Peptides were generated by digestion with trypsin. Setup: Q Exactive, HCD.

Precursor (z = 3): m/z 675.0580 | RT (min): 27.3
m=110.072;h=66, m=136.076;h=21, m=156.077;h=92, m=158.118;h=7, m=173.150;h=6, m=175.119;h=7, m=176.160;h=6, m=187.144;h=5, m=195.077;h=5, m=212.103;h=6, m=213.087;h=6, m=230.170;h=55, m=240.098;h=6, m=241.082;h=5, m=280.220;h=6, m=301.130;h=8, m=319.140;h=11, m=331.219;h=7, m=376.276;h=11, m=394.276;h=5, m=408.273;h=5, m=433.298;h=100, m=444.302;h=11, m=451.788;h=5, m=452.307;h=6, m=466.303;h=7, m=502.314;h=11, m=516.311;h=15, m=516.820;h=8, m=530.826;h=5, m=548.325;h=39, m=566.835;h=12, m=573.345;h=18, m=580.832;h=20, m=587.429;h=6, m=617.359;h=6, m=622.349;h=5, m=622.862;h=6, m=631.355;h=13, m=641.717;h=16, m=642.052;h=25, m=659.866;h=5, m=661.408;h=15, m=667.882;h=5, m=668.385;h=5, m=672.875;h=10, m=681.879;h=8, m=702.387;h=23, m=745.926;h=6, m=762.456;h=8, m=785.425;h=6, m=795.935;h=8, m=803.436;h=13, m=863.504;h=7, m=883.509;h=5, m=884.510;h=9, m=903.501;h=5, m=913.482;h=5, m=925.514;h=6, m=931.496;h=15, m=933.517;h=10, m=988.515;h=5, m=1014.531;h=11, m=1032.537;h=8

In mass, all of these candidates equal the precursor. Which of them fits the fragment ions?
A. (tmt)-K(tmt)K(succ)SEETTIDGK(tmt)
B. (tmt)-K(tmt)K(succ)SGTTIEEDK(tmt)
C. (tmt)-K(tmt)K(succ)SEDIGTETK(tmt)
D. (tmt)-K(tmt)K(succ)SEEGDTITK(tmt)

A, i.e. (tmt)-K(tmt)K(succ)SEETTIDGK(tmt). Ion types: b and y; matched: 14 for A, 5 for B, 5 for C and 7 for D.

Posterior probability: 90%
Assigned peaks: 230.170 = intact tag, 376.276 = y1, 408.273 = b2++, 433.298 = y2, 451.788 = b3++, 516.311 = b4++, 548.325 = y3, 580.832 = b5++, 587.429 = b1, 622.349 = b6-H2O++, 631.355 = b6++, 661.408 = y4, 672.875 = b7-H2O++, 681.879 = b7++, 762.456 = y5, 795.935 = b9++, 863.504 = y6